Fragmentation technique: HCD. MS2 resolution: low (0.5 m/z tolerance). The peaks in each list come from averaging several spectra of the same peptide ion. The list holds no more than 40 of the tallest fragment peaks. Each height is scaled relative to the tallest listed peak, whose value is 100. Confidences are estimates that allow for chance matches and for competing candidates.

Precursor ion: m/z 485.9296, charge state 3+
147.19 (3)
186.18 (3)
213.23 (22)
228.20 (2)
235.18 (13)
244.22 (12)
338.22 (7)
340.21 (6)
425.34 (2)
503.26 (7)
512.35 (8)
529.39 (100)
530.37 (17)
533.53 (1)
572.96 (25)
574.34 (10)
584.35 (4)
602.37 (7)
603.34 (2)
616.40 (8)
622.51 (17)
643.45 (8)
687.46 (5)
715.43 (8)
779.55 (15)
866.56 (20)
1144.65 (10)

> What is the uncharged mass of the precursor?
Neutral mass = 3 × (m/z − 1.00728) = 1454.767 Da.

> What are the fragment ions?
529.39 [y4], 779.55 [y6 +HL], 866.56 [y7 +S], 1144.65 [y9 +YD], 572.96 [y9(2+)], 622.51 [y10(2+) +V], 213.23 [b2 +VL], 228.20 [y2-H2O], 512.35 [y4-NH3], 530.37 [y4 isotope]

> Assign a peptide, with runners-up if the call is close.
1. VLVYDSHLPWAR 0.99

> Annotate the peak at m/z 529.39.
m/z 529.39 is identified as y4, representing the last 4 residues (PWAR), charge 1+.

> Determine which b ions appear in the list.
b2.

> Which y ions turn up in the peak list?
y4, y6, y7, y9 and y10.